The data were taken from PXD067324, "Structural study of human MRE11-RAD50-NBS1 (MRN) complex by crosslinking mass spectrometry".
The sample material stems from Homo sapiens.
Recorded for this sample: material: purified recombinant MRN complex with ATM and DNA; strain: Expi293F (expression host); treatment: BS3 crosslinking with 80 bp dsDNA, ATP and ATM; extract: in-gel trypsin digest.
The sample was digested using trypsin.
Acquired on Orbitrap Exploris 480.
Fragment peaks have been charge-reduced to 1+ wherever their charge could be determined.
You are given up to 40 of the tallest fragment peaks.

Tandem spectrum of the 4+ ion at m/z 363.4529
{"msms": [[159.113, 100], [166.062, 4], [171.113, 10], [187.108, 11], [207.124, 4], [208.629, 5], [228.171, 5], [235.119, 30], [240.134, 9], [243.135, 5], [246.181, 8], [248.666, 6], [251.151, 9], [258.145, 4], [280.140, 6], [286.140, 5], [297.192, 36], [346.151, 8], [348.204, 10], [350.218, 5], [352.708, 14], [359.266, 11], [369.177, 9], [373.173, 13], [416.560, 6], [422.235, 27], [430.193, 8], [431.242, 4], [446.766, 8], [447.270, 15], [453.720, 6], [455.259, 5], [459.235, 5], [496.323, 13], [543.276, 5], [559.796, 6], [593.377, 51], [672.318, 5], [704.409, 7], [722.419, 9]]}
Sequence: SVKEN(deam)GLEPHLVK - 95%
Mods: deamidation on N5; Elemental formula: C64H107N17O21; Theoretical neutral mass: 1449.7827 Da; Cleavages seen: 8 of 12; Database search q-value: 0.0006; Organism: Homo sapiens; Observed mass: 1449.782 Da; Stretches of unproven order: K3-N5, G6-L7, V12-K13
What each peak is: 159.113 -> a2, 171.113 -> internal-GL, 187.108 -> b2, 207.124 -> internal-PH-CO, 228.171 -> y2-H2O, 235.119 -> internal-PH, 240.134 -> internal-KE-H2O, 243.135 -> internal-LE, 246.181 -> y2, 248.666 -> y4²⁺, 251.151 -> internal-HL, 258.145 -> internal-KE, 280.140 -> b5²⁺, 286.140 -> internal-N(deam)GL, 297.192 -> y5²⁺, 348.204 -> internal-PHL, 350.218 -> internal-HLV, 352.708 -> y6-H2O²⁺, 359.266 -> y3, 373.173 -> internal-KEN(deam), 422.235 -> y11³⁺, 430.193 -> internal-KEN(deam)G, 446.766 -> y8²⁺, 447.270 -> internal-PHLV, 455.259 -> y12³⁺, 496.323 -> y4, 559.796 -> y10-H2O²⁺, 593.377 -> y5, 704.409 -> y6-H2O, 722.419 -> y6